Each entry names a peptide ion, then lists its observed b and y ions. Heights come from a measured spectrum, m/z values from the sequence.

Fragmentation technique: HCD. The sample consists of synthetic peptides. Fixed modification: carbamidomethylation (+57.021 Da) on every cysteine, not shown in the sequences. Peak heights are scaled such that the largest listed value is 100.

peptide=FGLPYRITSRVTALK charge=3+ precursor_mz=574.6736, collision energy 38
• 147.113 / 58 y1
• 205.097 / 29 b2
• 260.197 / 13 y2
• 318.181 / 4 b3
• 331.234 / 5 y3
• 415.234 / 2 b4
• 432.282 / 2 y4
• 518.285 / 4 b9^2+
• 572.862 / 2 y10^2+
• 596.335 / 11 b10^2+
• 645.870 / 5 b11^2+
• 654.393 / 3 y11^2+
• 696.393 / 25 b12^2+
• 702.920 / 100 y12^2+
• 731.912 / 27 b13^2+
• 759.462 / 17 y13^2+
• 787.972 / 71 y14^2+
• 875.531 / 3 y8
• 988.615 / 5 y9

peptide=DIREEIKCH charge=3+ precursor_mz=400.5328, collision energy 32
• 156.077 / 100 y1
• 222.605 / 5 y3^2+
• 229.118 / 7 b2
• 279.147 / 33 y4^2+
• 316.107 / 82 y2
• 385.219 / 23 b3
• 444.202 / 55 y3
• 486.240 / 29 y7^2+
• 514.262 / 42 b4
• 542.782 / 9 y8^2+
• 557.286 / 7 y4
• 643.305 / 98 b5
• 756.389 / 7 b6
• 884.484 / 6 b7

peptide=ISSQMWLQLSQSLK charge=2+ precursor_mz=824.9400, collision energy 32
• 147.113 / 15 y1
• 201.123 / 34 b2
• 260.197 / 8 y2
• 347.229 / 22 y3
• 416.214 / 16 b4
• 475.287 / 19 y4
• 547.254 / 13 b5
• 562.320 / 64 y5
• 675.404 / 49 y6
• 733.334 / 14 b6
• 803.462 / 65 y7
• 846.418 / 6 b7
• 916.546 / 94 y8
• 974.476 / 5 b8
• 1102.625 / 100 y9
• 1233.666 / 46 y10
• 1361.725 / 5 y11
• 1448.757 / 8 y12
• 1535.789 / 7 y13

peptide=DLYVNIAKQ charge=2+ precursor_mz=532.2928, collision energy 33
• 147.076 / 22 y1
• 229.118 / 100 b2
• 230.150 / 2 y4^2+
• 275.171 / 46 y2
• 346.208 / 36 y3
• 392.182 / 47 b3
• 418.237 / 4 y7^2+
• 459.293 / 12 y4
• 491.250 / 8 b4
• 573.336 / 44 y5
• 605.293 / 4 b5
• 672.404 / 30 y6
• 718.377 / 5 b6
• 789.414 / 2 b7
• 835.467 / 31 y7

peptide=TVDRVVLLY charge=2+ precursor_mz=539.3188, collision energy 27
• 182.081 / 100 y1
• 201.123 / 6 b2
• 295.165 / 49 y2
• 335.698 / 11 b6^2+
• 392.240 / 29 b7^2+
• 408.249 / 4 y3
• 448.782 / 10 b8^2+
• 472.251 / 2 b4
• 571.320 / 4 b5
• 670.388 / 26 b6
• 783.472 / 87 b7
• 877.514 / 10 y7
• 896.556 / 60 b8

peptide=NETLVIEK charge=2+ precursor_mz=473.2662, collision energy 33
• 147.113 / 38 y1
• 244.093 / 34 b2
• 276.155 / 60 y2
• 345.140 / 8 b3
• 389.239 / 100 y3
• 488.308 / 61 y4
• 601.392 / 55 y5
• 702.440 / 73 y6
• 831.482 / 10 y7

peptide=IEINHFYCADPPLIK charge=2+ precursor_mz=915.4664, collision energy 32
• 147.113 / 4 y1
• 243.134 / 7 b2
• 260.197 / 6 y2
• 470.261 / 1 b4
• 470.334 / 11 y4
• 567.386 / 100 y5
• 607.320 / 10 b5
• 632.277 / 6 b10^2+
• 680.803 / 3 b11^2+
• 729.330 / 2 b12^2+
• 754.388 / 14 b6
• 913.481 / 3 y8
• 917.452 / 7 b7
• 1076.544 / 4 y9
• 1077.482 / 4 b8
• 1148.519 / 4 b9
• 1223.613 / 4 y10
• 1263.546 / 39 b10
• 1570.736 / 1 b13